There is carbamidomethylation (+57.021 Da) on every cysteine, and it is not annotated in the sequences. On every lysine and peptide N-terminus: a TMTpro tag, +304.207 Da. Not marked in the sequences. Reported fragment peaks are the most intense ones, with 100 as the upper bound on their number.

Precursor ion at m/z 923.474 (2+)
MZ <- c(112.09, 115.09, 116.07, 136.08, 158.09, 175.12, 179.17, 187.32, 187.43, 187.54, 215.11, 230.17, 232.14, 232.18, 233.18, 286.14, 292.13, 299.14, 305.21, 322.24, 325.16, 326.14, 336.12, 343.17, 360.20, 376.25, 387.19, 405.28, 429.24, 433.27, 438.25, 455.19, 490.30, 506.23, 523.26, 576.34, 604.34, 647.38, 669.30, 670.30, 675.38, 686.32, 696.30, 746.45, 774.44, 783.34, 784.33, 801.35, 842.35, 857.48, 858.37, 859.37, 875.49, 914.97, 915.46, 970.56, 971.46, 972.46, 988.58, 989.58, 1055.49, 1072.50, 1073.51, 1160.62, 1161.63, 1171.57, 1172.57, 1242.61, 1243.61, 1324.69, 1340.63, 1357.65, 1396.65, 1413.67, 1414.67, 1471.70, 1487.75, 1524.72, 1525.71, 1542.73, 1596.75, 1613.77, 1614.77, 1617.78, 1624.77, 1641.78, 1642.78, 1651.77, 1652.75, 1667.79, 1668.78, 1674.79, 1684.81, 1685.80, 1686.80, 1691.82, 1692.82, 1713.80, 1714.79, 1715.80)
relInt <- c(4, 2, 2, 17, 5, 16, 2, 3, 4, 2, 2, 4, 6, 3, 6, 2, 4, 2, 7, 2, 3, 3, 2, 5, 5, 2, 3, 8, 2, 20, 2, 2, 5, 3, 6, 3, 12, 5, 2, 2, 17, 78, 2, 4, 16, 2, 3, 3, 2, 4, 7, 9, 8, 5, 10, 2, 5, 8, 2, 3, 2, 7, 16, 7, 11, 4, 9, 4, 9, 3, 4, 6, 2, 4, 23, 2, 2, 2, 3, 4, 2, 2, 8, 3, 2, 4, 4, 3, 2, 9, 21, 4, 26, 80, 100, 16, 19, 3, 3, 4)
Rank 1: QGNAVTLGDYYQGR
Match confidence: secure, 99%
PTMs: only the fixed ones | Theoretical neutral mass: 1844.9342 Da | Explained intensity: 39% | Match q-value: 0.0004 | Source protein: Lipolysis-stimulated lipoprotein receptor (LSR, Q86X29) | Position in protein: 180-193 | Neutral mass: 1844.933 Da
Marked peaks:
- 112.09: immonium R-17
- 136.08: immonium Y
- 158.09: y1-17
- 175.12: y1
- 215.11: y2-17
- 232.14: y2
- 286.14: int. LGD
- 305.21: tag ion
- 336.12: int. GDY
- 343.17: y3-17
- 360.20: y3
- 387.19: int. TLGD
- 405.28: a1
- 433.27: b1
- 455.19: int. YYQ
- 490.30: b2
- 506.23: y4-17
- 523.26: y4
- 576.34: a3
- 604.34: b3
- 647.38: a4
- 669.30: y5-17
- 675.38: b4
- 686.32: y5
- 746.45: a5
- 774.44: b5
- 783.34: y6-18
- 784.33: y6-17
- 801.35: y6
- 857.48: b6-18
- 858.37: y7
- 875.49: b6
- 970.56: b7-18
- 971.46: y8
- 988.58: b7
- 989.58: b7 iso1
- 1055.49: y9-17
- 1072.50: y9
- 1160.62: b9
- 1171.57: y10
- 1242.61: y11
- 1396.65: y13-17
- 1413.67: y13

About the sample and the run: Organism of origin: Homo sapiens. Sample details: material: cells. Proteolysis was carried out with trypsin. The peptide ions were fragmented by HCD.